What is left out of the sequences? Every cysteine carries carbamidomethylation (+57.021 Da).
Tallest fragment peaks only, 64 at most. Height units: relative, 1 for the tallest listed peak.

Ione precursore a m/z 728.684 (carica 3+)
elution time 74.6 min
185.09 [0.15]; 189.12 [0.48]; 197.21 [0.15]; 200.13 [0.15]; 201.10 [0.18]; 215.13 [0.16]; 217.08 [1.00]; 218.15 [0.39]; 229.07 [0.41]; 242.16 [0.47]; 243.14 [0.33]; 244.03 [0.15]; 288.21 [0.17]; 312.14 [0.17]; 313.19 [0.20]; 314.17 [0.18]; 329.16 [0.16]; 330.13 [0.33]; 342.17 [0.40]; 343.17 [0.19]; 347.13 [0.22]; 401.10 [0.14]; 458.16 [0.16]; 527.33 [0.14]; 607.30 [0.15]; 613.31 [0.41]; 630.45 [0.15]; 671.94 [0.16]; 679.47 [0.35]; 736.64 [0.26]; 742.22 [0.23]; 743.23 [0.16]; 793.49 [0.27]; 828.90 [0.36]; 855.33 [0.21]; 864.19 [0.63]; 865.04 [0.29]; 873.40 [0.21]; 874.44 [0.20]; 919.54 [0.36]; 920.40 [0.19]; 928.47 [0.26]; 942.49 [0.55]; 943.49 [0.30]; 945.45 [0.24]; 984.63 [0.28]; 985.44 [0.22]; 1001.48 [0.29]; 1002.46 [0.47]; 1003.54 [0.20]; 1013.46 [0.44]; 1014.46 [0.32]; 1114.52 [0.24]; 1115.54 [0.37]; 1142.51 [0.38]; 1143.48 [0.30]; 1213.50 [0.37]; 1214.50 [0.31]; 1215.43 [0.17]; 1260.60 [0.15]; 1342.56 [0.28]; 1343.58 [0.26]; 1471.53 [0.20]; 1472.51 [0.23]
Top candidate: SELQAALEEAEASLEHEEGK(+14.02)
Match confidence: 75%
Not ruled out: nothing close
Measured neutral mass: 2183.030 Da
Assignments: 189.12 a2+ | 200.13 y2-H2O+ | 201.10 y2-NH3+ | 217.08 b2+ | 218.15 y2+ | 312.14 b3-H2O+ | 329.16 y3-H2O+ | 330.13 b3+ | 347.13 y3+ | 458.16 b4+ | 607.30 y11++ | 613.31 y5+ | 671.94 y12++ | 736.64 y13++ | 742.22 y6+ | 855.33 y7+ | 864.19 y16++ | 919.54 b17++ | 942.49 y8+ | 984.63 y18++ | 1013.46 y9+ | 1014.46 y9+ M+1 | 1142.51 y10+ | 1143.48 y10+ M+1 | 1213.50 y11+ | 1214.50 y11+ M+1 | 1342.56 y12+ | 1343.58 y12+ M+1 | 1471.53 y13+

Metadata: The sample was prepared from Homo sapiens. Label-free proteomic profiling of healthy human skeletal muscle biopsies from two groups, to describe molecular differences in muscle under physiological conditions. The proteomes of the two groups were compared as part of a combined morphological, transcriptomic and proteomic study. Conditions of this sample: material: skeletal muscle biopsy; clinical group: healthy (no neuromuscular disorder); extract: whole tissue protein lysate, tryptic digest. Peptides were produced with trypsin as the protease. Measured on Orbitrap Fusion Lumos (HCD). Fragment tolerance: 0.5 m/z.